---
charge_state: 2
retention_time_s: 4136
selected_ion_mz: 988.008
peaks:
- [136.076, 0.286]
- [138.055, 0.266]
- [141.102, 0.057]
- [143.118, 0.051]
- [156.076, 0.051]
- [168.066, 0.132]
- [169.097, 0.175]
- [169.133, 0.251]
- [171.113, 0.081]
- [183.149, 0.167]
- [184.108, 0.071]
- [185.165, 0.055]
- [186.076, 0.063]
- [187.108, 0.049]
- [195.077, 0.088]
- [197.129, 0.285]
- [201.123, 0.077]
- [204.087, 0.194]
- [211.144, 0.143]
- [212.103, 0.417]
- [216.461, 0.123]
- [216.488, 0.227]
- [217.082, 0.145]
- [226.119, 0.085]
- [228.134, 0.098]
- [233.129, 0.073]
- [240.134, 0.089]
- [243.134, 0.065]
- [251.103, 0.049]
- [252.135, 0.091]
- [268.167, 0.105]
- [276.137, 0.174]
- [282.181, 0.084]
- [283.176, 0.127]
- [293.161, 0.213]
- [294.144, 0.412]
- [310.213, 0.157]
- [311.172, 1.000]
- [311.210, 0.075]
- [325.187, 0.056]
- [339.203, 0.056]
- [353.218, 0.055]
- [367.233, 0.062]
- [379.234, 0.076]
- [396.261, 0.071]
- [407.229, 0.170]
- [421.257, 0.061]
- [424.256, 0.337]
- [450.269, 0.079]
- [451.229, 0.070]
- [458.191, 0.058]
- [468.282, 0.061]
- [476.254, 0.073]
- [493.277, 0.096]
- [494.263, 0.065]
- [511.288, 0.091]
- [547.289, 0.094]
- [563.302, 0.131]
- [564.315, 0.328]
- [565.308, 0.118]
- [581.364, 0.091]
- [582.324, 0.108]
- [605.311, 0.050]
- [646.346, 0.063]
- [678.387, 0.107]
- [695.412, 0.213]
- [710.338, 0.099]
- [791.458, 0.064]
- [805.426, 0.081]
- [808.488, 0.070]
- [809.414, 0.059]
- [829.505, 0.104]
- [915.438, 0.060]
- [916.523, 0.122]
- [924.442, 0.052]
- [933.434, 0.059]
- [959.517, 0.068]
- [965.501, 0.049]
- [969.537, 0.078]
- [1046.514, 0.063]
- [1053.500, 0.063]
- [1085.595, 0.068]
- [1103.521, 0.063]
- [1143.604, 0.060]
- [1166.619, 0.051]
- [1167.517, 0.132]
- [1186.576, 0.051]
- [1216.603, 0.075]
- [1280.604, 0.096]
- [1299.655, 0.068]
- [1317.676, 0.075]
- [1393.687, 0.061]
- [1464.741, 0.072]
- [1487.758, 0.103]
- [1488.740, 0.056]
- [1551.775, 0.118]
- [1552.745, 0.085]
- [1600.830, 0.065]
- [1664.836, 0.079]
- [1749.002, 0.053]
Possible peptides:
#1 NPVLSALINEDVM(ox)KSIES [0.99]
Modifications: oxidation on M13 | Calculated mass: 1973.9980 Da | Intensity explained: 60% | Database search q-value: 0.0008 | Source protein: Uncharacterized protein (HERILL_LOCUS16218, A0A7R8V8C7) | Residues: 107-124 | Protein's organism: Hermetia illucens | Measured neutral mass: 1974.001 Da
Fragment annotation: 169.13 is int(PV-CO) | 184.11 is a2+ | 195.08 is b2-NH3+ | 197.13 is int(PV) | 201.12 is int(LS) | 212.10 is b2+ | 217.08 is y2-H2O+ | 228.13 is int(IN) | 243.13 is int(IE) | 276.14 is int(M(ox)K) | 283.18 is a3+ | 293.16 is b3-H2O+ | 294.14 is b3-NH3+ | 310.21 is int(PVL) | 311.17 is b3+ | 396.26 is a4+ | 407.23 is b4-NH3+ | 424.26 is b4+ | 458.19 is int(NEDV) | 468.28 is int(PVLSA) | 476.25 is int(M(ox)KSI) | 493.28 is b5-H2O+ | 494.26 is b5-NH3+ | 511.29 is b5+ | 563.30 is y5+ | 564.32 is b6-H2O+ | 565.31 is b6-NH3+ | 581.36 is int(PVLSAL) | 582.32 is b6+ | 678.39 is b7-NH3+ | 695.41 is b7+ | 710.34 is y6+ | 791.46 is b8-NH3+ | 805.43 is b15-H2O++ | 808.49 is b8+ | 809.41 is y7+ | 924.44 is y8+ | 1103.52 is y10-CH4SO+ | 1166.62 is b11+ | 1167.52 is y10+ | 1216.60 is y11-CH4SO+ | 1280.60 is y11+ | 1393.69 is y12+ | 1464.74 is y13+ | 1487.76 is y14-CH4SO+ | 1551.78 is y14+ | 1664.84 is y15+

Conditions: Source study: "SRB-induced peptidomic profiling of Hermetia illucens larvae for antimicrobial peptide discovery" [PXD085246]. Biological source: Hermetia illucens. Sample details: material: whole larvae; time: fifth-instar larvae, 24 h after challenge; treatment: untreated control; extract: 8 M urea lysate, ultrafiltration filtrate (peptides). Protease treatment was omitted before the peptides were measured. MS/MS on Q Exactive HF-X, fragmentation by HCD.